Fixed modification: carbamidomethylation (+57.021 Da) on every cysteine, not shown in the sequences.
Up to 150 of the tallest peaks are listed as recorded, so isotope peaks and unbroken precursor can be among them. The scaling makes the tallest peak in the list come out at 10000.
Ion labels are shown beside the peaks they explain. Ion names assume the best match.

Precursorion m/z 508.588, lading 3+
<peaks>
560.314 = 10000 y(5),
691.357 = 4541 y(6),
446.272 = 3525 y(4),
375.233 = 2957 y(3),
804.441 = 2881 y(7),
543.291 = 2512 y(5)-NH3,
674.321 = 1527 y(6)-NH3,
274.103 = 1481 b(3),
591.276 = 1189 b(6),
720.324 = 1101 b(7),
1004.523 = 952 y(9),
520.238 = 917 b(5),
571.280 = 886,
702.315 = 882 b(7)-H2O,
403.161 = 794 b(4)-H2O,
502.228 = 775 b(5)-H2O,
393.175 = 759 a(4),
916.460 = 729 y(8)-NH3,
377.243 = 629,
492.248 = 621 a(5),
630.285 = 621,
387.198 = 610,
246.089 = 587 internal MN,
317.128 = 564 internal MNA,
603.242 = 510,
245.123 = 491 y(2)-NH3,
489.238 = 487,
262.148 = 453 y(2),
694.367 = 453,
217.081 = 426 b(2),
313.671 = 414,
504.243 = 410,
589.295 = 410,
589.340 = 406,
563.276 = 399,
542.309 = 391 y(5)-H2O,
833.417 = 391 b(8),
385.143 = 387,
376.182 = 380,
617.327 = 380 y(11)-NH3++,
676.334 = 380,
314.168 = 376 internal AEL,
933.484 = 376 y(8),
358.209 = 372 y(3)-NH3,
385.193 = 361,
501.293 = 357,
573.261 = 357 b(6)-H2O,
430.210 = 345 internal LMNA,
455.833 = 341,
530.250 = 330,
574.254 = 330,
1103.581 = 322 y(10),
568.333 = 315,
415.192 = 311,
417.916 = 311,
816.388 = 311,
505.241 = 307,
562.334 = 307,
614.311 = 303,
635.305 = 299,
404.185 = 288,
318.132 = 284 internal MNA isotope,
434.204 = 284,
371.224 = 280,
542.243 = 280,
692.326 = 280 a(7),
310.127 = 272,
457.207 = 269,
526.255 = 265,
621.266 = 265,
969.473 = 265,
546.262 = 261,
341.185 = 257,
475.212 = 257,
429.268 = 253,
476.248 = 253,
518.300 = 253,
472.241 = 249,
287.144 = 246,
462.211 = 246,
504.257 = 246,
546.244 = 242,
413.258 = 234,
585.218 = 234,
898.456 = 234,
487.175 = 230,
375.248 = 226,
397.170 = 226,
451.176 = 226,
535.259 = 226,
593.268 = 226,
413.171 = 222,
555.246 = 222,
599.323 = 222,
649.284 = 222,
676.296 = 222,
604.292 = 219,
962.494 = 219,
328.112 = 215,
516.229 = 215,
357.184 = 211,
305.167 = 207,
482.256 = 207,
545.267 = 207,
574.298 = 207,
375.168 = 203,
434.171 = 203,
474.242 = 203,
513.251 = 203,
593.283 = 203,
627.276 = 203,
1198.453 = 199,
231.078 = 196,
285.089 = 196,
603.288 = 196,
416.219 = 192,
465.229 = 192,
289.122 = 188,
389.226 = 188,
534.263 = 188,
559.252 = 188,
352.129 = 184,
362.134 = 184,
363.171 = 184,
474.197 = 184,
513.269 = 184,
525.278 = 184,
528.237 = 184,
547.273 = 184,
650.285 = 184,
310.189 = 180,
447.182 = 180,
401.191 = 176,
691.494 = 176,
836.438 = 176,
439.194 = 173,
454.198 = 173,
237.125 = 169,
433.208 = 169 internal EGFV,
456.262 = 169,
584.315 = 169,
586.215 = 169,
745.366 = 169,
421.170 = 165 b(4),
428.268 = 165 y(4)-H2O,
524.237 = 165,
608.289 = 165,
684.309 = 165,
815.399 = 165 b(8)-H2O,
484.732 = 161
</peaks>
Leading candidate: SEGFVAELMNAISR
ID confidence: firm, 99%
Elemental formula: C65H106N18O22S | Intensity explained: 61% | Cleavages seen: 11 of 13 | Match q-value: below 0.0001 | Protein: TonB accessory protein exbB (exbB, A0A0H3CAE9) | Residues: 283-296 | Taxon: Caulobacter vibrioides | Neutral mass: 1522.742 Da | Stretches of unproven order: S1-E2, S13-R14

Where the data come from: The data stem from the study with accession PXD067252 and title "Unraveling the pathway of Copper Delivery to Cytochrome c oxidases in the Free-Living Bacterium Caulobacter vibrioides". Biological source: Caulobacter vibrioides NA1000. Sample details: strain: NA1000; material: whole cells. The proteins were cleaved with trypsin. Spectra from timsTOF Pro.